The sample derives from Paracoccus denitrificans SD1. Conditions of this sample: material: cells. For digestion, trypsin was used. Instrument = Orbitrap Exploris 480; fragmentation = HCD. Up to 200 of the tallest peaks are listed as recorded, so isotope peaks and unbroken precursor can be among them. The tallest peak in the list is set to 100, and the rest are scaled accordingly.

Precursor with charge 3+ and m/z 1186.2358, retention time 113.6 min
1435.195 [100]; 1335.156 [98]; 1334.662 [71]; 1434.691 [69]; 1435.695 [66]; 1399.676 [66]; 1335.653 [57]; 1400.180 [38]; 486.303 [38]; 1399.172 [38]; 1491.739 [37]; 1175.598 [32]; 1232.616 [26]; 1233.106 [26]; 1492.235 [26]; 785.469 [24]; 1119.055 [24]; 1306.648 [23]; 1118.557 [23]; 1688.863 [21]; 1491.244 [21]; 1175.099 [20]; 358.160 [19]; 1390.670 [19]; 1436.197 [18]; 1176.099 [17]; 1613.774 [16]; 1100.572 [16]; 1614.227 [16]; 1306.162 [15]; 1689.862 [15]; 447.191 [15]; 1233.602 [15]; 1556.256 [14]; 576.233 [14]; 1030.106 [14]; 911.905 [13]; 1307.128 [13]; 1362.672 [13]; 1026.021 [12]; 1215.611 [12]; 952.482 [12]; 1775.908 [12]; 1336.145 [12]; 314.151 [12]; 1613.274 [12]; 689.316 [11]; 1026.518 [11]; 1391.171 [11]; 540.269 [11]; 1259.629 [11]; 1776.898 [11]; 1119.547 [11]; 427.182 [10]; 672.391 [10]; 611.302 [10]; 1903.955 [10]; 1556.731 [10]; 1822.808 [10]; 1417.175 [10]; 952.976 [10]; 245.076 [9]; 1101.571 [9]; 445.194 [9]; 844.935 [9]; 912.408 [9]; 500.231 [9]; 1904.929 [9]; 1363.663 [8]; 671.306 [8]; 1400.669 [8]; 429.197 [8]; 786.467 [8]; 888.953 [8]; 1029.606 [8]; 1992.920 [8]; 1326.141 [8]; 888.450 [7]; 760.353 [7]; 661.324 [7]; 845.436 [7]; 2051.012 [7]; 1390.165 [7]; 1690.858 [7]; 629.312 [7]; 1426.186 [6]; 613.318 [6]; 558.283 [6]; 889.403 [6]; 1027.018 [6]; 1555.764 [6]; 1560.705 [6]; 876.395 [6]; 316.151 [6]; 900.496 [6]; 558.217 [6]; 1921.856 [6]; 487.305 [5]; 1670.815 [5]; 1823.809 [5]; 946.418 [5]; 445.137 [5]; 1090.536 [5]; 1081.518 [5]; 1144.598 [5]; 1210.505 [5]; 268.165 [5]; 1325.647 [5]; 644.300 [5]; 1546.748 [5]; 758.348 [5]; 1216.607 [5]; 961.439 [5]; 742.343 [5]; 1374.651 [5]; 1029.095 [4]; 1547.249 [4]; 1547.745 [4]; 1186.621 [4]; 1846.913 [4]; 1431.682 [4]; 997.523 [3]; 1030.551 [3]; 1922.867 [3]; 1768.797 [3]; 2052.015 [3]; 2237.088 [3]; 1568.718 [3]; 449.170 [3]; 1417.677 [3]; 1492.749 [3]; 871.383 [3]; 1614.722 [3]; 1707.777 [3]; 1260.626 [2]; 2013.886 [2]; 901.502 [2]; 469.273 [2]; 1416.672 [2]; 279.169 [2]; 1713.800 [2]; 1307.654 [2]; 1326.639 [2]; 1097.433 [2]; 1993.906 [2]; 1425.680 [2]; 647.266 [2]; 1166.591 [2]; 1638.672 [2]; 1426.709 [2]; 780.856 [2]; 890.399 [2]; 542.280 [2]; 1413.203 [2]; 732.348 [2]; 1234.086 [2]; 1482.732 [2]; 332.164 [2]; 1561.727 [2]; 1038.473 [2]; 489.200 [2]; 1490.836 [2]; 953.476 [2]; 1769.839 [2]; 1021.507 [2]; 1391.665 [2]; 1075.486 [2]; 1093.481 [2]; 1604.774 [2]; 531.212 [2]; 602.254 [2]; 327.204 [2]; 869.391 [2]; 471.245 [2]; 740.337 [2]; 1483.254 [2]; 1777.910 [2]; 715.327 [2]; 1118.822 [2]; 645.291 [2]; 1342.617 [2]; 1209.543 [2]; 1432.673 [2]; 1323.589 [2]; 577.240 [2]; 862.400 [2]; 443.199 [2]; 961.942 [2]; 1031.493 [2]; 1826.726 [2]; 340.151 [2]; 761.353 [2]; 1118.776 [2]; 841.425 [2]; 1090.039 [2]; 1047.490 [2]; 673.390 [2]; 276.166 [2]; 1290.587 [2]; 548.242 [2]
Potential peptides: {"MSLDELAEGFDLGQFGASPTKFDAEDLWPLTR": "99%"}
PTMs: none; Theoretical neutral mass: 3555.6868 Da; Protein: Glutamate--tRNA ligase 1 (gltX1, A1B0F1); Position in protein: 279-310
Matched peaks: internal DE 245.076, y2 276.166, b3-H2O 314.151, internal SLD 316.151, internal PTK 327.204, b3 332.164, internal LDE-H2O 340.151, internal LDE 358.160, internal DELA 429.197, internal SLDE 445.194, b4 447.191, internal EGFD 449.170, y4-NH3 469.273, internal LDEL 471.245, y4 486.303, y4 isotope 487.305, y9-NH3++ 542.280, a5 548.242, b5-H2O 558.217, b5 576.233, b5 isotope 577.240, a6 661.324, b6-H2O 671.306, y5 672.391, y5 isotope 673.390, b6 689.316, b7-H2O 742.343, b7 760.353, b7 isotope 761.353, y6 785.469, y6 isotope 786.467, y14++ 844.935, y14++ isotope 845.436, b8-H2O 871.383, y15++ 888.450, y15++ isotope 888.953, b8 889.403, b8 isotope 890.399, y7 900.496, y7 isotope 901.502, b9 946.418, y17++ 952.482, y17++ isotope 952.976, y17++ 2nd isotope 953.476, y18++ 1026.021, y18++ isotope 1026.518, y18++ 2nd isotope 1027.018, b10-H2O 1075.486, y19-NH3++ 1081.518, y19++ 1090.039, b10 1093.481, y9 1100.572, y9 isotope 1101.571, y20++ 1118.557, y20++ isotope 1119.055, y20++ 2nd isotope 1119.547, y21-NH3++ 1166.591, y21++ 1175.099, y21++ isotope 1175.598, y21++ 2nd isotope 1176.099, y10 1215.611, y10 isotope 1216.607, y22++ 1232.616, y23++ 1306.162, y24-H2O++ 1325.647, y24-H2O++ isotope 1326.141, y24-H2O++ 2nd isotope 1326.639, y24++ 1334.662, y24++ isotope 1335.156, y24++ 2nd isotope 1335.653, y24++ 3rd isotope 1336.145, y11 1362.672, y25-H2O++ 1390.165, y25-NH3++ 1390.670, y25-NH3++ isotope 1391.171, y25-NH3++ 2nd isotope 1391.665, y25++ 1399.172, y25++ isotope 1399.676, y25++ 2nd isotope 1400.180, y26-H2O++ 1425.680, y26-NH3++ 1426.186, y26++ 1434.691, y26++ isotope 1435.195, y26++ 2nd isotope 1435.695, y26++ 3rd isotope 1436.197, y27-NH3++ 1482.732, y27++ 1491.244, y27++ isotope 1491.739, y27++ 2nd isotope 1492.235, y27++ 3rd isotope 1492.749, y28-H2O++ 1546.748, y28-H2O++ isotope 1547.249, y28-H2O++ 2nd isotope 1547.745, y28++ 1555.764, y28++ isotope 1556.256, y29-NH3++ 1604.774, y29++ 1613.274, y29++ isotope 1613.774, y14 1688.863, y14 isotope 1689.862, y14 2nd isotope 1690.858, y15 1775.908, y15 isotope 1776.898, y15 2nd isotope 1777.910, y16 1846.913, y17 1903.955, y18 2051.012, y18 isotope 2052.015